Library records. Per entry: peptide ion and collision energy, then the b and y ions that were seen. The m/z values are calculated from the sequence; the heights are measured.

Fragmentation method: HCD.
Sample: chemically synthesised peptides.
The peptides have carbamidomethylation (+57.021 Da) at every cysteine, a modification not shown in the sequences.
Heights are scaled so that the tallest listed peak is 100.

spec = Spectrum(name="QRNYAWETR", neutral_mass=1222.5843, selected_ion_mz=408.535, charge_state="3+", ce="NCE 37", mz=np.array([175.12, 200.11, 276.17, 281.64, 285.17, 399.21, 405.21, 548.27, 562.27, 591.29, 633.31, 662.33]), intensity=np.array([52, 2, 100, 3, 20, 79, 58, 1, 47, 79, 20, 12]), annotation=["y1", "b3++", "y2", "b4++", "b2", "b3", "y3", "y8++", "b4", "y4", "b5", "y5"])

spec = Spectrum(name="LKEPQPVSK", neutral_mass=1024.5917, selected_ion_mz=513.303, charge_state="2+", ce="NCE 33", mz=np.array([147.11, 234.14, 242.19, 328.19, 333.21, 371.23, 430.27, 456.76, 558.32, 655.38, 784.42, 912.51]), intensity=np.array([16, 21, 31, 3, 3, 44, 85, 24, 6, 100, 52, 9]), annotation=["y1", "y2", "b2", "y6++", "y3", "b3", "y4", "y8++", "y5", "y6", "y7", "y8"])

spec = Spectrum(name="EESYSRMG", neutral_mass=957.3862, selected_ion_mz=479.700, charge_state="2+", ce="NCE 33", mz=np.array([207.08, 259.09, 307.14, 363.18, 450.21, 613.28, 700.31, 829.35]), intensity=np.array([5, 8, 4, 13, 100, 35, 92, 6]), annotation=["y2", "b2", "y5++", "y3", "y4", "y5", "y6", "y7"])

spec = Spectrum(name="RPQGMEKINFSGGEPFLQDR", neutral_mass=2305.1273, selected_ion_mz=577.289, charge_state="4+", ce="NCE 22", mz=np.array([175.12, 254.16, 266.15, 290.15, 388.21, 418.20, 468.23, 511.25, 527.78, 531.29, 543.60, 570.28, 592.62, 601.31, 644.83, 673.34, 678.36, 699.32, 701.85, 766.37, 775.41, 814.90, 888.43, 944.97]), intensity=np.array([1, 1, 5, 3, 86, 22, 3, 4, 2, 28, 6, 1, 2, 5, 8, 6, 11, 2, 18, 100, 24, 5, 16, 1]), annotation=["y1", "b2", "y4++", "y2", "y6++", "y3", "b13+++", "b14+++", "b9++", "y4", "b15+++", "b5", "b16+++", "b10++", "b11++", "b12++", "y5", "b6", "b13++", "b14++", "y6", "b15++", "b16++", "b17++"])

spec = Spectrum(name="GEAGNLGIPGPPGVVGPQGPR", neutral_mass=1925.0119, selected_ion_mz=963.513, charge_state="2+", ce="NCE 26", mz=np.array([530.80, 542.26, 599.28, 607.84, 611.33, 664.38, 710.39, 712.36, 866.44, 963.49, 1060.59, 1117.61, 1214.66, 1327.75, 1384.77]), intensity=np.array([2, 2, 2, 8, 4, 2, 2, 12, 1, 15, 5, 3, 100, 2, 7]), annotation=["y11++", "b6", "b7", "y13++", "y6", "y14++", "y7", "b8", "b10", "b11", "y11", "y12", "y13", "y14", "y15"])

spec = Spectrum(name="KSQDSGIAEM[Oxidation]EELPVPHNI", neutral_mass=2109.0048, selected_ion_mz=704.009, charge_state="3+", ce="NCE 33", mz=np.array([132.10, 216.13, 246.14, 290.17, 338.69, 344.19, 383.20, 394.20, 395.23, 458.72, 459.22, 480.26, 532.24, 546.25, 579.32, 596.76, 603.27, 661.28, 676.38, 716.36, 787.39, 789.46, 916.44, 918.50, 1047.55, 1063.47, 1192.52, 1321.56]), intensity=np.array([5, 1, 3, 4, 13, 2, 16, 4, 2, 3, 7, 100, 5, 3, 5, 3, 7, 1, 41, 25, 21, 9, 20, 2, 2, 5, 2, 2]), annotation=["y1", "b2", "y2", "y5++", "y6++", "b3", "y3", "b8++", "y7++", "b9++", "b4", "y4", "b10++", "b5", "y5", "b11++", "b6", "b12++", "y6", "b7", "b8", "y7", "b9", "y8", "y9", "b10", "b11", "b12"])

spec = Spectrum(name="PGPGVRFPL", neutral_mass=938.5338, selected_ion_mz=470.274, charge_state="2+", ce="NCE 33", mz=np.array([132.10, 155.08, 229.15, 282.67, 309.16, 356.20, 376.22, 393.24, 404.73, 421.75, 532.32, 564.33, 631.39, 688.41, 711.39, 785.47, 808.45, 842.49]), intensity=np.array([9, 25, 12, 1, 2, 3, 2, 58, 2, 3, 7, 4, 8, 44, 3, 46, 2, 100]), annotation=["y1", "b2", "y2", "b6++", "b4", "b7++", "y3", "y7++", "b8++", "y8++", "y4", "b6", "y5", "y6", "b7", "y7", "b8", "y8"])

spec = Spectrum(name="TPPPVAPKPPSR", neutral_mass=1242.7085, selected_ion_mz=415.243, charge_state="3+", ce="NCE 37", mz=np.array([175.12, 199.11, 228.63, 262.15, 292.68, 296.16, 341.21, 359.20, 376.72, 426.26, 456.26, 474.78, 523.31, 584.35, 681.40, 752.44, 851.51, 948.56]), intensity=np.array([14, 14, 23, 3, 3, 3, 11, 33, 22, 5, 100, 35, 43, 9, 87, 40, 19, 27]), annotation=["y1", "b2", "y4++", "y2", "y5++", "b3", "y6++", "y3", "y7++", "y8++", "y4", "y9++", "y10++", "y5", "y6", "y7", "y8", "y9"])

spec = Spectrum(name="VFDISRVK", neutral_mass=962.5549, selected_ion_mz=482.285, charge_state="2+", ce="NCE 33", mz=np.array([147.11, 247.14, 359.22, 362.17, 432.75, 489.31, 602.40, 717.43, 864.49]), intensity=np.array([27, 11, 6, 9, 20, 22, 33, 100, 45]), annotation=["y1", "b2", "y6++", "b3", "y7++", "y4", "y5", "y6", "y7"])

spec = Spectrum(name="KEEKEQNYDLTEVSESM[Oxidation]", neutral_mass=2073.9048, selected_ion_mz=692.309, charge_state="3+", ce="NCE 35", mz=np.array([166.05, 253.09, 258.14, 382.13, 387.19, 469.16, 515.28, 525.25, 582.76, 639.30, 644.33, 689.83, 754.35, 772.38, 803.88, 886.43, 1049.49, 1164.52, 1277.60, 1378.65]), intensity=np.array([100, 89, 4, 2, 7, 5, 4, 3, 15, 4, 3, 4, 8, 4, 2, 3, 3, 3, 2, 1]), annotation=["y1", "y2", "b2", "y3", "b3", "y4", "b4", "b8++", "b9++", "b10++", "b5", "b11++", "b12++", "b6", "b13++", "b7", "b8", "b9", "b10", "b11"])

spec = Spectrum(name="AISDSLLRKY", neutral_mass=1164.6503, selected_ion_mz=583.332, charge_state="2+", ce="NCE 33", mz=np.array([182.08, 185.13, 272.16, 310.18, 387.19, 390.24, 447.76, 466.28, 474.22, 491.27, 547.81, 579.36, 692.45, 779.48, 856.49, 894.50, 981.54, 1094.62]), intensity=np.array([11, 19, 3, 3, 1, 6, 4, 7, 2, 27, 6, 12, 7, 30, 3, 17, 100, 1]), annotation=["y1", "b2", "b3", "y2", "b4", "y6++", "y7++", "y3", "b5", "y8++", "y9++", "y4", "y5", "y6", "b8", "y7", "y8", "y9"])

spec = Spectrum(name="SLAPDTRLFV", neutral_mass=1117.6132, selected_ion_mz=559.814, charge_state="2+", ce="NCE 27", mz=np.array([118.09, 201.12, 265.15, 272.16, 424.24, 459.76, 635.39, 750.41, 847.47, 854.47, 918.50, 1001.54]), intensity=np.array([2, 62, 3, 25, 100, 38, 15, 10, 94, 4, 37, 3]), annotation=["y1", "b2", "y2", "b3", "y7++", "y8++", "y5", "y6", "y7", "b8", "y8", "b9"])

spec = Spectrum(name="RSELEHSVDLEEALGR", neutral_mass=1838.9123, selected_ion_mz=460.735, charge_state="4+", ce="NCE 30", mz=np.array([173.12, 175.12, 208.63, 232.14, 345.22, 376.69, 416.26, 420.20, 469.74, 486.27, 527.25, 545.30, 583.79, 615.31, 648.31, 674.35, 712.84, 748.35, 752.37, 839.40, 938.47, 1053.50]), intensity=np.array([2, 5, 1, 19, 21, 8, 22, 12, 5, 1, 100, 22, 17, 6, 17, 2, 7, 1, 4, 2, 1, 2]), annotation=["y3++", "y1", "y4++", "y2", "y3", "b6++", "y4", "b7++", "b8++", "b4", "b9++", "y5", "b10++", "b5", "b11++", "y6", "b12++", "b13++", "b6", "b7", "b8", "b9"])

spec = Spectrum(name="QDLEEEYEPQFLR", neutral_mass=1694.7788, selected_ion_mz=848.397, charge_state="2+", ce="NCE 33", mz=np.array([175.12, 244.09, 288.20, 357.18, 435.27, 486.22, 563.33, 615.26, 660.38, 744.30, 789.43, 952.49, 1081.53, 1210.57, 1339.62, 1452.70, 1567.73]), intensity=np.array([16, 38, 7, 22, 9, 5, 3, 2, 100, 2, 24, 40, 30, 34, 21, 11, 4]), annotation=["y1", "b2", "y2", "b3", "y3", "b4", "y4", "b5", "y5", "b6", "y6", "y7", "y8", "y9", "y10", "y11", "y12"])